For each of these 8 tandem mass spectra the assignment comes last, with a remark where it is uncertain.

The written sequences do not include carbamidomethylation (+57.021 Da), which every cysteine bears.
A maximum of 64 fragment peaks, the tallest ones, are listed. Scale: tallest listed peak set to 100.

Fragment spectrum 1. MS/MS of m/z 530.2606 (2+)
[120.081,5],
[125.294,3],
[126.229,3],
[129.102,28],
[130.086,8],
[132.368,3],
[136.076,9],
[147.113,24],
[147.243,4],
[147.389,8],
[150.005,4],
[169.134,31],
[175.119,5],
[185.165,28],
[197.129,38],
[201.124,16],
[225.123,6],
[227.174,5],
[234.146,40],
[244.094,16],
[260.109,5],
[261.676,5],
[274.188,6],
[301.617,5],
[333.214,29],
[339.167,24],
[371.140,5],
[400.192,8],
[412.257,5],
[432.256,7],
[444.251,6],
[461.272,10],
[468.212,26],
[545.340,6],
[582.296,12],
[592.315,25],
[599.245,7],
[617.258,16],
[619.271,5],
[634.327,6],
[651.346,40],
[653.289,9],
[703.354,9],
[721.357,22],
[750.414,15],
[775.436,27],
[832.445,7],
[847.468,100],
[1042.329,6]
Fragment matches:
147.113	y1 +K
234.146	y2 +S
333.214	y3 +V
461.272	y4 +Q
592.315	y5 +M
721.357	y6 +E
225.123	b2 +(pyro)-QL
339.167	b3 +N
468.212	b4 +E
599.245	b5 +M
129.102	y1-H2O
130.086	y1-NH3
444.251	y4-NH3
703.354	y6-H2O
197.129	a2
Candidate: (pyro)-QLNEMQVSK 99%
Bond coverage: 7 of 8 | Protein's organism: Trichoplusia ni | Measured neutral mass: 1058.507 Da

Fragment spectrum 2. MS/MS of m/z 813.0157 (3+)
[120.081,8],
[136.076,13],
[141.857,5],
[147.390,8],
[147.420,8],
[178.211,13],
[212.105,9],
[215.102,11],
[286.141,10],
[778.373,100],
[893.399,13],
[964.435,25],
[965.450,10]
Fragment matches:
778.373	y7
893.399	y8 +D
964.435	y9 +A
215.102	b2 +VD
286.141	b3 +A
212.105	internal PN
120.081	immonium F
136.076	immonium Y
Candidate: VDAAEDSSSFSYDVADPNTGDFK 60%
Measured neutral mass: 2436.025 Da

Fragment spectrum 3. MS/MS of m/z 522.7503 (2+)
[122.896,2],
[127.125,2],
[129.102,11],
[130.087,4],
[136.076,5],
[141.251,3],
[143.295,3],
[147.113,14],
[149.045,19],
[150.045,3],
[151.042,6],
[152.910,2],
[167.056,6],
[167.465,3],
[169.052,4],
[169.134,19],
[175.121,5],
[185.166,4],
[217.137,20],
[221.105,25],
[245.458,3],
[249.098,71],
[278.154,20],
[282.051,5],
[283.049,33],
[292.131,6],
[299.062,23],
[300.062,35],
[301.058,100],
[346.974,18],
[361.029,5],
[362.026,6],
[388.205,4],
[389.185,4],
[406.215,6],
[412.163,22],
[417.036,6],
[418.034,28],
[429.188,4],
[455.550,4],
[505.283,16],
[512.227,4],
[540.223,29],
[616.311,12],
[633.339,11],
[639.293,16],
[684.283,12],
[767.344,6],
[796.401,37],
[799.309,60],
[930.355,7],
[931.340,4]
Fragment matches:
147.113	y1 +K
278.154	y2 +M
406.215	y3 +Q
505.283	y4 +V
633.339	y5 +Q
796.401	y6 +Y
249.098	b2 +(pyro)-QH
412.163	b3 +Y
540.223	b4 +Q
639.293	b5 +V
767.344	b6 +Q
129.102	y1-H2O
130.087	y1-NH3
388.205	y3-H2O
389.185	y3-NH3
616.311	y5-NH3
221.105	a2
512.227	a4
429.188	internal HYQ
136.076	immonium Y
Candidate: (pyro)-QHYQVQMK 99%
Bond coverage: 6 of 7 | Protein's organism: Trichoplusia ni | Measured neutral mass: 1043.486 Da

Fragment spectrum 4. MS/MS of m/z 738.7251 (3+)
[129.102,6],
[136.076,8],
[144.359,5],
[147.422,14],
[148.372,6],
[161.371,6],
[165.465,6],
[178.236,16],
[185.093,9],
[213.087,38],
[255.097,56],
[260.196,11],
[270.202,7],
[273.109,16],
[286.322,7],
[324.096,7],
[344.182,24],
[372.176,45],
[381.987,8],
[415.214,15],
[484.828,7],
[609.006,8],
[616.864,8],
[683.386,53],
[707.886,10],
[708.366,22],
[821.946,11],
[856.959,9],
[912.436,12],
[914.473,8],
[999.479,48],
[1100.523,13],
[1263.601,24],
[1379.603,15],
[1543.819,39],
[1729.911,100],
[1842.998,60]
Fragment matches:
260.196	y2 +LK
707.886	y12^2
1543.819	y13 +E
821.946	y14^2 +V
1729.911	y15 +S
1842.998	y16 +L
273.109	b2 +(ac)-TE
372.176	b3 +V
129.102	y1-H2O
856.959	y15-NH3^2
255.097	b2-H2O
912.436	b16-H2O^2
344.182	a3
Candidate: (ac)-TEVLSVEEANQDRVQTILK 90%
Bond coverage: 7 of 18 | Protein's organism: Trichoplusia ni | Measured neutral mass: 2213.153 Da

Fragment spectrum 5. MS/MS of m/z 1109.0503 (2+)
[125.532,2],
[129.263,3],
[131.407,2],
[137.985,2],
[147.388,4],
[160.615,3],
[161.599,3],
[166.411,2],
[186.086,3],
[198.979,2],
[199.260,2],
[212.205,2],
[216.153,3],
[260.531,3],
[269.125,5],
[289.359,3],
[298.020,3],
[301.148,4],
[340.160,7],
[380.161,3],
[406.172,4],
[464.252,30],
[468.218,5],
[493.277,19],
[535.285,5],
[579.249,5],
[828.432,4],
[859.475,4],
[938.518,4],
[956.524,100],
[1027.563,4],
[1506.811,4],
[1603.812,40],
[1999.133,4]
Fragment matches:
464.252	y4
535.285	y5 +A
859.475	y8 +PNL
956.524	y9 +P
1027.563	y10 +A
1603.812	y16
186.086	b2 +NA
269.125	b3-H2O
340.160	b4-H2O
468.218	b6-H2O
493.277	internal PPNLA
Candidate: NATAGAQPGSAYTAPPNLAPYGK 90%
Bond coverage: 7 of 22 | Protein's organism: Trichoplusia ni | Measured neutral mass: 2216.086 Da

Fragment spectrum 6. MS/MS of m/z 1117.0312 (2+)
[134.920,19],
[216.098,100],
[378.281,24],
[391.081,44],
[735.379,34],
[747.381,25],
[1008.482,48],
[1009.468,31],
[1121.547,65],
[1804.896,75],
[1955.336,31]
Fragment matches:
735.379	y6
1008.482	y9 +DSA
1121.547	y10 +L
1009.468	y18^2
216.098	b2 +TN
Candidate: TNVDPELDDLLDSALQDMTK 60%
Measured neutral mass: 2232.048 Da

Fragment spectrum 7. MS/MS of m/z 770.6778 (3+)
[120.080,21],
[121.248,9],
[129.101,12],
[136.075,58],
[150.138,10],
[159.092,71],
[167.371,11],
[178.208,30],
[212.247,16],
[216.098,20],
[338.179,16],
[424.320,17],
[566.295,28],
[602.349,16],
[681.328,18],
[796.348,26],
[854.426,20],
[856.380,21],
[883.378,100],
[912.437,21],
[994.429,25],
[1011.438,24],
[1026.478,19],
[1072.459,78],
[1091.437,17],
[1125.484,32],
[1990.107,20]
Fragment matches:
338.179	y2 +YR
566.295	y4 +VE
681.328	y5 +D
796.348	y6 +D
883.378	y7 +S
1011.438	y8 +Q
1125.484	y9 +N
856.380	b7
1072.459	b9 +SE
216.098	internal QS
120.080	immonium F
136.075	immonium Y
Candidate: KYSDNFTSELNQSDDVEYR 99%
Bond coverage: 9 of 18 | Measured neutral mass: 2309.012 Da

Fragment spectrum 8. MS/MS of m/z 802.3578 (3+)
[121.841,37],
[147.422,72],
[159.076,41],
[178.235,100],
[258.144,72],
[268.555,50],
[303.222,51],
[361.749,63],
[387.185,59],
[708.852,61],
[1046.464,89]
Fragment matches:
1046.464	y9
159.076	b2 +SA
258.144	b3 +V
387.185	b4 +E
Candidate: SAVEAASADGKEDQPEEEDTAQK 60%
Measured neutral mass: 2404.052 Da

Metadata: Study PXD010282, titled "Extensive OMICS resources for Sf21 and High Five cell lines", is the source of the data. The study's record names Spodoptera frugiperda and Trichoplusia ni. Protein digestion was performed with trypsin. Multiply charged fragments may be listed at their singly charged m/z, since the data were charge-deconvoluted.